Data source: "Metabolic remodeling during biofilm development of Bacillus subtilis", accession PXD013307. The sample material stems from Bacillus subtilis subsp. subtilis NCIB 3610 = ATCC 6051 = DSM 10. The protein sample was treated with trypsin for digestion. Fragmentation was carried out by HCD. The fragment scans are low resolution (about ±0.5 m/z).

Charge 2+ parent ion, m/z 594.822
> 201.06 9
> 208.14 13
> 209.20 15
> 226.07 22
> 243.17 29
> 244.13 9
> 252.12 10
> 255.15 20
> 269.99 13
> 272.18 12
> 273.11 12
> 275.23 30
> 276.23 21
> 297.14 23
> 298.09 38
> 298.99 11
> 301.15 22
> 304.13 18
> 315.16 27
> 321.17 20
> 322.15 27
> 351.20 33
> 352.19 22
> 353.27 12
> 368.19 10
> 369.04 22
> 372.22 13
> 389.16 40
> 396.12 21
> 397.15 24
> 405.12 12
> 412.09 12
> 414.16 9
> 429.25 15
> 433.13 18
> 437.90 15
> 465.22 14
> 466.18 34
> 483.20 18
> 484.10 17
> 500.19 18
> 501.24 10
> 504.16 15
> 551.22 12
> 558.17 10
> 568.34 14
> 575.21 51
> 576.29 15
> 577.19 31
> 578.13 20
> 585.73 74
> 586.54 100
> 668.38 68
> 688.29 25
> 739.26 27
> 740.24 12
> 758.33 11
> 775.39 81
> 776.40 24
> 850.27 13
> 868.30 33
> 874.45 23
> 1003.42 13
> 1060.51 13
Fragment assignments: 275.23 y2; 297.14 b3-H2O; 298.09 b3-NH3; 315.16 b3; 372.22 y3-NH3; 389.16 y3; 396.12 b4-H2O; 397.15 b4-NH3; 414.16 b4; 437.90 y7++; 483.20 b5-H2O; 575.21 y4; 576.29 y4 iso1; 585.73 precursor-H2O++; 688.29 y5; 758.33 y6-NH3; 775.39 y6; 776.40 y6 iso1; 874.45 y7; 1003.42 y8; 1060.51 y9
Proposed sequence: QGEVSIWNKK (0.99)
Molecular formula: C53H85N15O16
Calculated mass: 1187.6299 Da
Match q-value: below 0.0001
Source protein: Dihydrolipoyllysine-residue acetyltransferase component of acetoin cleaving system (acoC, O31550)
Measured neutral mass: 1187.629 Da
Order not fixed by the main ion series: none